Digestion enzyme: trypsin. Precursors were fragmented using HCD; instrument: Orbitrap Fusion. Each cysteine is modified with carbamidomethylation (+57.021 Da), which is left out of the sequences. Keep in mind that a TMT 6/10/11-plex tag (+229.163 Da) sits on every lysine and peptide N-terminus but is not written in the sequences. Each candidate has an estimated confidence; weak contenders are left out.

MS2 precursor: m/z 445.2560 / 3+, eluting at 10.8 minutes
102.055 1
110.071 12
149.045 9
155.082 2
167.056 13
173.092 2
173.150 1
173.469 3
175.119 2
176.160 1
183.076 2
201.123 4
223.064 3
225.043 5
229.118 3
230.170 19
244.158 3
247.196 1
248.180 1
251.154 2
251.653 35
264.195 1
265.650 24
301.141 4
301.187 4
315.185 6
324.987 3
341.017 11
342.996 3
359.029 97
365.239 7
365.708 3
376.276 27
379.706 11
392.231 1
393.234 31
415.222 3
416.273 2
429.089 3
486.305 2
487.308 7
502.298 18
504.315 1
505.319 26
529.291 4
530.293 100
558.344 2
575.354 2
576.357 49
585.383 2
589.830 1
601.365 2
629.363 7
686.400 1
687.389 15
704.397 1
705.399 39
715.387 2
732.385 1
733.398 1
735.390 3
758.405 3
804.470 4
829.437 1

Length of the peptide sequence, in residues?
Its length is 7 residues.

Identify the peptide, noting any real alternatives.
YHVEAEK - 99%

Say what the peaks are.
y1 376.276 | y2 505.319 | y3 576.357 | y4 705.399 | y5 804.470 | b1 393.234 | b2 530.293 | b2++ 265.650 | b3 629.363 | b3++ 315.185 | b4 758.405 | b4++ 379.706 | b5 829.437 | b5++ 415.222 | y2-H2O 487.308 | y2-H2O++ 244.158 | y3-H2O 558.344 | y4-H2O 687.389 | a1 365.239 | a2 502.298 | a3 601.365 | int(VE-CO) 201.123 | int(VE) 229.118 | imm. E 102.055 | imm. H 110.071 | intact tag 230.170

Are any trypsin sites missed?
None present.

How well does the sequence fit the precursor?
The expected m/z is 445.2554, making the error +1.4 ppm.